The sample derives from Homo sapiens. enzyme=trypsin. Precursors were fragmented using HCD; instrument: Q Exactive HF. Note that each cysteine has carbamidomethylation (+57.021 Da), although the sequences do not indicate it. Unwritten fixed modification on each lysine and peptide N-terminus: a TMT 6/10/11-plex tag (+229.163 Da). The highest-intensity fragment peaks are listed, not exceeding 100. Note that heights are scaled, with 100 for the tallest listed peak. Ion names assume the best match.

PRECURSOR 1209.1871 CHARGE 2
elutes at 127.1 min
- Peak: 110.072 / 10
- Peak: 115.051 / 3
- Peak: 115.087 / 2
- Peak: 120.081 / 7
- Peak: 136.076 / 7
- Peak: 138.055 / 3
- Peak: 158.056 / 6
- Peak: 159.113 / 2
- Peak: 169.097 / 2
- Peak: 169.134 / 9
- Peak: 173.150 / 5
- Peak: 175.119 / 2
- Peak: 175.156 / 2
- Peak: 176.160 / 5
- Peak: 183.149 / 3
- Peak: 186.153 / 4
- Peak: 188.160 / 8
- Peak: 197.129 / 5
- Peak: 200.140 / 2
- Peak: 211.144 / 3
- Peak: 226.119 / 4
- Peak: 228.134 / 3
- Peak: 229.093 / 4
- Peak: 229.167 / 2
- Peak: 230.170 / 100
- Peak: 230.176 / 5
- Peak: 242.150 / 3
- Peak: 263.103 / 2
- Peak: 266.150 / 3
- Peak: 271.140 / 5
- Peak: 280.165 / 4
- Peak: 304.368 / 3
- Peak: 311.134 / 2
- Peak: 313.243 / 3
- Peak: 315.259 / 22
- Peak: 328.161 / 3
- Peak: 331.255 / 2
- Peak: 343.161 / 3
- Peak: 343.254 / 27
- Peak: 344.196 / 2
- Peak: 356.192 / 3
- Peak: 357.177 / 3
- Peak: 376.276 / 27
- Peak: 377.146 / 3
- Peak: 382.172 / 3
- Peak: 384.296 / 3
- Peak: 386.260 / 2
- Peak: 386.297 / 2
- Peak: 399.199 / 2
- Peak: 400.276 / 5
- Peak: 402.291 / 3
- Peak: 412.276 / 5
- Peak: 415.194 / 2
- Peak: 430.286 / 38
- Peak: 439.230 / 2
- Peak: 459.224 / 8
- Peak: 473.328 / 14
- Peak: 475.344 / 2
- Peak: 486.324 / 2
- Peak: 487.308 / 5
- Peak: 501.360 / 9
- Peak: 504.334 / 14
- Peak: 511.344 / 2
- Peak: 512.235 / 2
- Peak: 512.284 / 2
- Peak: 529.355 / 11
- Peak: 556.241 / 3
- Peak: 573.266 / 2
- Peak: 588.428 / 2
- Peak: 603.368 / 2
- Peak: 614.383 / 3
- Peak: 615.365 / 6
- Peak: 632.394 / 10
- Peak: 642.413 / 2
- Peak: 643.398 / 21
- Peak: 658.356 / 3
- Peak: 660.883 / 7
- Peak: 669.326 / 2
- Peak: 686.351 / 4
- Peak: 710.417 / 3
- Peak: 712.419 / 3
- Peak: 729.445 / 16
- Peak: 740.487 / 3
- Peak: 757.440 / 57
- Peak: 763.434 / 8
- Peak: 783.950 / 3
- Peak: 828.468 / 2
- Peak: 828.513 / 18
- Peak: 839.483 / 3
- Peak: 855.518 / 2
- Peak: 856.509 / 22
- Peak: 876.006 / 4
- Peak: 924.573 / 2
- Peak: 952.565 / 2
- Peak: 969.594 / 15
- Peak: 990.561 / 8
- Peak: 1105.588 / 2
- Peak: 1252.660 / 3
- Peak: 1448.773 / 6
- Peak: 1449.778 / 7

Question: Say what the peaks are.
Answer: y1 +K = 376.276, y2 +Q = 504.334, y3 +Q = 632.394, y4 +M = 763.434, y6 +NL = 990.561, y7 +D = 1105.588, y8 +F = 1252.660, y10 +PV = 1448.773, b1 +I = 343.254, b2 +S = 430.286, b3 +V = 529.355, b4 +N = 643.398, b5 +N = 757.440, b6 +V = 856.509, b7 +L = 969.594, y2-H2O = 486.324, y2-NH3 = 487.308, y3-H2O = 614.383, y3-NH3 = 615.365, b2-H2O = 412.276, b3-H2O = 511.344, b6-NH3 = 839.483, b7-NH3 = 952.565, a1 = 315.259, a2 = 402.291, a3 = 501.360, a5 = 729.445, a6 = 828.513, int. PV-CO = 169.134, int. LP-CO = 183.149, int. PV = 197.129, int. NL-CO = 200.140, int. LP = 211.144, int. NL = 228.134, int. NN = 229.093, int. FD = 263.103, int. VNN = 328.161, int. DNL = 343.161, int. PVF = 344.196, int. FDN = 377.146, int. SVNN = 415.194, int. PVFD = 459.224, int. PVFDN = 573.266, int. PVFDNL = 686.351, imm(F) = 120.081, intact tag = 230.170, y10 M+1 = 1449.778

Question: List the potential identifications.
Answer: ISVNNVLPVFDNLMQQK
Reliability: confident, 99%

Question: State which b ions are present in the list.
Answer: b1, b2, b3, b4, b5, b6 and b7.

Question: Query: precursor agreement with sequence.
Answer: By calculation the m/z is 1209.1850, which means an error of +1.8 ppm.

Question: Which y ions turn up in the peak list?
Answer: y1, y2, y3, y4, y6, y7, y8 and y10.